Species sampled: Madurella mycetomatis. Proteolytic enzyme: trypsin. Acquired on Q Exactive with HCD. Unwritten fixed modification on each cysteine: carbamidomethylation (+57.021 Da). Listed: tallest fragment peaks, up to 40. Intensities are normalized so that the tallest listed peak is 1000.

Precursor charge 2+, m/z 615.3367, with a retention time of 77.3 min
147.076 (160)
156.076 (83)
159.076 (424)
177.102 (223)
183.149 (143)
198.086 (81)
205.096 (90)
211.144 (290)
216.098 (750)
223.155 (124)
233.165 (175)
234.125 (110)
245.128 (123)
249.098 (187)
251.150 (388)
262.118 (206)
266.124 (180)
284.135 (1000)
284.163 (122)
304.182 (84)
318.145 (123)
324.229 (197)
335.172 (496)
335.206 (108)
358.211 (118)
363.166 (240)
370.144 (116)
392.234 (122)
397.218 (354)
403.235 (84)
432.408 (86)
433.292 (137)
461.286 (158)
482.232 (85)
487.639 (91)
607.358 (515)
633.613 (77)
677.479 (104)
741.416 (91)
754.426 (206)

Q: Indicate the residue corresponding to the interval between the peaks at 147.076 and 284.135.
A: The separation is 137.059, consistent with histidine (H) at residue mass 137.059.

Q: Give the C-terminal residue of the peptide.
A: That is glutamine (Q).

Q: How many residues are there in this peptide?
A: The peptide is 11 residues long.

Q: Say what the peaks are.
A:
  147.076 y1
  159.076 b2
  177.102 int(GF-CO)
  183.149 int(PI-CO)
  198.086 b3-H2O
  205.096 int(GF)
  211.144 int(PI)
  216.098 b3
  223.155 int(LH-CO)
  245.128 int(FP)
  251.150 int(LH)
  262.118 int(GGF)
  266.124 y2-H2O
  284.135 y2
  304.182 y5++
  324.229 int(PIL)
  335.172 a4
  358.211 int(LFP)
  363.166 b4
  397.218 y3
  461.286 int(PILH)
  607.358 y5
  754.426 y6

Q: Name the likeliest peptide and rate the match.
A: TGGFLFPILHQ
Confidence: confident
Could also be: none

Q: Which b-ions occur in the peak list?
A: b2, b3 and b4.

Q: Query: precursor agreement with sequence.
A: Referenced to the computed m/z of 615.3375, the error is -1.3 ppm.